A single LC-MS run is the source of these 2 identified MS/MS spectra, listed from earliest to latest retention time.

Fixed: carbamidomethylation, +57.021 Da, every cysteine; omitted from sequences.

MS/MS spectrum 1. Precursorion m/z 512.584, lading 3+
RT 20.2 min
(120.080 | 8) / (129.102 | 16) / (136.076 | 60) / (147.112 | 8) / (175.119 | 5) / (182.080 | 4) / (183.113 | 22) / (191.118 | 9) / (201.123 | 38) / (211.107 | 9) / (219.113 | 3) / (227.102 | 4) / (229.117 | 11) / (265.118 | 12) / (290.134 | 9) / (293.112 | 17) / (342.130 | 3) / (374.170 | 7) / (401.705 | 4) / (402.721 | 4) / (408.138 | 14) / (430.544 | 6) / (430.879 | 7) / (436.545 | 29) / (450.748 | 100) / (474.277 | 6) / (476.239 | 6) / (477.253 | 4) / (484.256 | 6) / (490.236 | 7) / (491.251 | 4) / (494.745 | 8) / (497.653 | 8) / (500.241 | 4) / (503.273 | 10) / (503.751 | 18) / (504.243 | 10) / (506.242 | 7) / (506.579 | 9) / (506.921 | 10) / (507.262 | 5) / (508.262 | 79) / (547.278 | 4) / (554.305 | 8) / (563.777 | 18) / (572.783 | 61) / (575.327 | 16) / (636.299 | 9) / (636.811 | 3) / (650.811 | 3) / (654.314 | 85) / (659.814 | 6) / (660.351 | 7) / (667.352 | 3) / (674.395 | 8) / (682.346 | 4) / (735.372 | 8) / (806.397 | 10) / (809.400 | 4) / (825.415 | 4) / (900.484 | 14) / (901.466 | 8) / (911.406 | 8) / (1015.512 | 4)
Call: EVYEDPEVTGKNR (firm, 99%)
Mods: none
Calculated mass: 1534.7264 Da
Residues whose order the peaks leave open: E1-V2, P6-E7, G10-N12
Labelled peaks:
136.076 Y immonium
175.119 y1
201.123 a2
211.107 b2-H2O
227.102 int. PE
229.117 b2
265.118 int. YE-CO
293.112 int. YE
342.130 int. EDP
374.170 b3-H2O
408.138 int. YED
436.545 y11(3+)
450.748 y8(2+)
474.277 y4
506.579 parent-H2O(3+)
508.262 y9(2+)
563.777 y10-H2O(2+)
572.783 y10(2+)
575.327 y5
654.314 y11(2+)
674.395 y6
900.484 y8
1015.512 y9

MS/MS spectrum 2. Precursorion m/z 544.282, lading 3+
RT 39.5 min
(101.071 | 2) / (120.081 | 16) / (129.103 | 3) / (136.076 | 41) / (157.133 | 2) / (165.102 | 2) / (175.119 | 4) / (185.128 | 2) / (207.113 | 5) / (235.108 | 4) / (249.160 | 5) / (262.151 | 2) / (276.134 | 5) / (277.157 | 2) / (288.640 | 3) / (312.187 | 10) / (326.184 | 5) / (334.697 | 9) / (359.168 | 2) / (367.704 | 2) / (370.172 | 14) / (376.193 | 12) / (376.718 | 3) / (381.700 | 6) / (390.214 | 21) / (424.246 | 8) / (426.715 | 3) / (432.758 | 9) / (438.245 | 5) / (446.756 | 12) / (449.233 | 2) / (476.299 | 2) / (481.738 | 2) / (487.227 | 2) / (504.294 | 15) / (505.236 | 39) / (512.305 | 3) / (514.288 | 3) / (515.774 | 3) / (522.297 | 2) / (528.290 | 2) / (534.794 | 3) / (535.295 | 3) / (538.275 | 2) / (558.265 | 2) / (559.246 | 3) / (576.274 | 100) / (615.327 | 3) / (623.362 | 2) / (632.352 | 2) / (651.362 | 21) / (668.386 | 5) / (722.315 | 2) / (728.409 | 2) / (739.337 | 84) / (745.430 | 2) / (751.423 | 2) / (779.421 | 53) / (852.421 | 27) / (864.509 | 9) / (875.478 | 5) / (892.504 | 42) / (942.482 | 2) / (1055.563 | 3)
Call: YRALFQLYAENSR (firm, 99%)
Mods: none
Calculated mass: 1629.8263 Da
Residues whose order the peaks leave open: Y1-L4
Labelled peaks:
101.071 Q immonium
120.081 F immonium
136.076 Y immonium
157.133 int. AL-CO
175.119 y1
185.128 int. AL
207.113 int. YA-CO
235.108 int. YA
262.151 y2
276.134 int. FQ
288.640 y5(2+)
326.184 b5(2+)
359.168 y3-NH3
370.172 y6(2+)
376.193 y3
381.700 b6-NH3(2+)
390.214 b6(2+)
426.715 y7(2+)
438.245 b7-NH3(2+)
446.756 b7(2+)
476.299 a4
481.738 y8-H2O(2+)
487.227 y4-H2O
504.294 b4
505.236 y4
528.290 b8(2+)
538.275 parent-H2O(3+)
558.265 y5-H2O
559.246 y5-NH3
576.274 y5
623.362 a5
651.362 b5
722.315 y6-NH3
739.337 y6
751.423 a6
779.421 b6
852.421 y7
864.509 a7
875.478 b7-NH3
892.504 b7
1055.563 b8

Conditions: Sample conditions: run type: standard. Spectra were acquired by HCD fragmentation. Material: synthetic peptides.